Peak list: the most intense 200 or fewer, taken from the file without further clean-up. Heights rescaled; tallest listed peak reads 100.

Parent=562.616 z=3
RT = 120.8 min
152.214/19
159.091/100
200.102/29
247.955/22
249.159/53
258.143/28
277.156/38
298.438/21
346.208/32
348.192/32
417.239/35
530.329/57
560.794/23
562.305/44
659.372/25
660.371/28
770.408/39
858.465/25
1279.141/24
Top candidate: YLAMYWAQELAAQK
Probability: 0.99
Not ruled out: none in contention
PTMs: none
Intensity explained: 68%
Bond coverage: 6 of 13
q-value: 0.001
Neutral mass: 1684.826 Da
Identified fragments: 159.091 W immonium, 200.102 int(AQ), 249.159 a2, 258.143 y2-NH3, 277.156 b2, 346.208 y3, 348.192 b3, 530.329 y5, 659.372 y6, 770.408 y7-NH3, 858.465 y8

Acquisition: This one is from Cupriavidus metallidurans CH34. Ultrasonication, ultracentrifugation into soluble and membrane fractions, SP3 digestion with trypsin/Lys-C, C18 cleanup; 180 min nanoLC gradient, Orbitrap Exploris 480 with FAIMS, label-free. Sample conditions: medium: Tris-buffered mineral salt medium with sodium gluconate. The proteins had been digested by trypsin. Data were collected with HCD fragmentation on Orbitrap Exploris 480.